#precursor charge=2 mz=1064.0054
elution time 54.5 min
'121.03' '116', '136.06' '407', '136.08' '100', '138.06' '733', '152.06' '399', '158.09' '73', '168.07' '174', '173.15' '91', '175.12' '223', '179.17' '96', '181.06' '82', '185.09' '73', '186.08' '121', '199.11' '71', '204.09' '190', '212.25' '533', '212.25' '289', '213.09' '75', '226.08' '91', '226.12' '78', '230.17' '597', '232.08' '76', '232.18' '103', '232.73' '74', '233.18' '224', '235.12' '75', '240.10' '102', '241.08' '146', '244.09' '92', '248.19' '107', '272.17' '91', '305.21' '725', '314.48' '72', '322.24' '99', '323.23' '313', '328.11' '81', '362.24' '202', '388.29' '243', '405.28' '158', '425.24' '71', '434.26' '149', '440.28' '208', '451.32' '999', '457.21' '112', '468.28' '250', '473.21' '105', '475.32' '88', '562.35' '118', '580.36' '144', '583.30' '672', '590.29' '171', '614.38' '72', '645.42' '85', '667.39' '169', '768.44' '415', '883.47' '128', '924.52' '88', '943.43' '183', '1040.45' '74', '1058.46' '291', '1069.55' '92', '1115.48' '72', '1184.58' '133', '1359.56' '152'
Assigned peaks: y1 = 451.32, y2 = 580.36, y3 = 667.39, y4 = 768.44, y5 = 883.47, y6 = 1069.55, y7 = 1184.58, b1 = 468.28, b2 = 583.30, b6 = 943.43, b7 = 1058.46, b9 = 1359.56, y2-H2O = 562.35, b7-H2O = 1040.45, a1 = 440.28, Y immonium = 136.08, whole tag = 305.21
Peptide candidates: {"[TMTpro]-YDTGSDDWDTSEK[TMTpro]": 0.99}
Modifications: a TMTpro tag on the N-terminus and a TMTpro tag on K13
Elemental formula: C79[13C]14H137N17[15N]4O35
Calculated monoisotopic mass: 2125.9937 Da
Mass error: +1.2 ppm
Backbone bonds with an ion: 9 of 12
Protein: Type II inositol 1,4,5-trisphosphate 5-phosphatase (Inpp5b, Q8K337)
Residues: 584-596
Species: Mus musculus

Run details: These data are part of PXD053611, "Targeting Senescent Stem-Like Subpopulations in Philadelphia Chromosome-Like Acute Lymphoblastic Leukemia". The specimen is from Mus musculus. The study looks for mechanisms of therapeutic escape in CRLF2-rearranged Ph-like acute lymphoblastic leukemia patient-derived xenografts treated in vivo with the JAK inhibitor ruxolitinib. Leukemia cells harvested at five treatment timepoints from two xenograft models were combined in one TMT16 phosphoproteomics pool. The pool was fractionated, and each run is one fraction. The peptides result from digestion with trypsin. The measurements used Q Exactive HF as the mass spectrometer and HCD for fragmentation.